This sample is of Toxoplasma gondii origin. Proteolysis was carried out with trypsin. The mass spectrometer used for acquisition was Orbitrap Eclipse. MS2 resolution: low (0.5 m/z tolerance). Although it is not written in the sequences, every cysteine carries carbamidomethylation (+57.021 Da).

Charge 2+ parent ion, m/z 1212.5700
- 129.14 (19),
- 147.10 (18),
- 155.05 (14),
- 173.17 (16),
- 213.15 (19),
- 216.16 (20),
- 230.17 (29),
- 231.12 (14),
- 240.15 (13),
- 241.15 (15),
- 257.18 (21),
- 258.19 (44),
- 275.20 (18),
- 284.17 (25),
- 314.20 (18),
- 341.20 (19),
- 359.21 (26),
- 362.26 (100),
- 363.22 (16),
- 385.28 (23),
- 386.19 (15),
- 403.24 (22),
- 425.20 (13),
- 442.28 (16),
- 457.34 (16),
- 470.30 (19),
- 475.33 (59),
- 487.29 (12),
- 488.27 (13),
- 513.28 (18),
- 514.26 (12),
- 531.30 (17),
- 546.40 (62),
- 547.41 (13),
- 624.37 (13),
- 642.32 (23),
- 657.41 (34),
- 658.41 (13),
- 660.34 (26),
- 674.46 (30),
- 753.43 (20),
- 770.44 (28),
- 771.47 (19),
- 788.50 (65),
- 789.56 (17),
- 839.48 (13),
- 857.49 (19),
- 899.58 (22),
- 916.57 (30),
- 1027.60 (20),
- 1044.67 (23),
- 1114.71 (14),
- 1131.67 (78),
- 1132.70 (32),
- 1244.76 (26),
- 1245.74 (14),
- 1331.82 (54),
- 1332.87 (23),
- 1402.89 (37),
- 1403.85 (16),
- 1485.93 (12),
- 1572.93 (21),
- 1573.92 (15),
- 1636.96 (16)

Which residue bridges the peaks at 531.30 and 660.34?
That is a gap of 129.04, so it matches glutamate (E) (residue mass 129.04).

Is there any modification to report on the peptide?
Yes - oxidation on M9.

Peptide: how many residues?
The peptide has 22 residues.

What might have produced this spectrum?
ATETQEQSM[Oxidation]ASLSQQNQALSQK
Conf.: firm, 99%

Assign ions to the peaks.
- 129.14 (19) y1-H2O,
- 147.10 (18) y1,
- 155.05 (14) unknown,
- 173.17 (16) b2,
- 213.15 (19) unknown,
- 216.16 (20) unknown,
- 230.17 (29) unknown,
- 231.12 (14) unknown,
- 240.15 (13) unknown,
- 241.15 (15) unknown,
- 257.18 (21) y2-H2O,
- 258.19 (44) y2-NH3,
- 275.20 (18) y2,
- 284.17 (25) b3-H2O,
- 314.20 (18) unknown,
- 341.20 (19) unknown,
- 359.21 (26) unknown,
- 362.26 (100) y3,
- 363.22 (16) y3+i,
- 385.28 (23) b4-H2O,
- 386.19 (15) unknown,
- 403.24 (22) b4,
- 425.20 (13) unknown,
- 442.28 (16) unknown,
- 457.34 (16) y4-H2O,
- 470.30 (19) unknown,
- 475.33 (59) y4,
- 487.29 (12) unknown,
- 488.27 (13) unknown,
- 513.28 (18) b5-H2O,
- 514.26 (12) unknown,
- 531.30 (17) b5,
- 546.40 (62) y5,
- 547.41 (13) y5+i,
- 624.37 (13) unknown,
- 642.32 (23) b6-H2O,
- 657.41 (34) y6-NH3 or y12-H2O^2,
- 658.41 (13) unknown,
- 660.34 (26) b6,
- 674.46 (30) y6,
- 753.43 (20) unknown,
- 770.44 (28) b7-H2O,
- 771.47 (19) unknown,
- 788.50 (65) y7,
- 789.56 (17) y7+i,
- 839.48 (13) unknown,
- 857.49 (19) b8-H2O,
- 899.58 (22) y8-NH3,
- 916.57 (30) y8,
- 1027.60 (20) y9-NH3,
- 1044.67 (23) y9,
- 1114.71 (14) y10-NH3,
- 1131.67 (78) y10,
- 1132.70 (32) y10+i,
- 1244.76 (26) y11,
- 1245.74 (14) y11+i,
- 1331.82 (54) y12,
- 1332.87 (23) y12+i,
- 1402.89 (37) y13,
- 1403.85 (16) y13+i,
- 1485.93 (12) unknown,
- 1572.93 (21) unknown,
- 1573.92 (15) unknown,
- 1636.96 (16) y15

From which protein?
Uncharacterized protein (TGME49_239300, S8GG84), residues 594 to 615.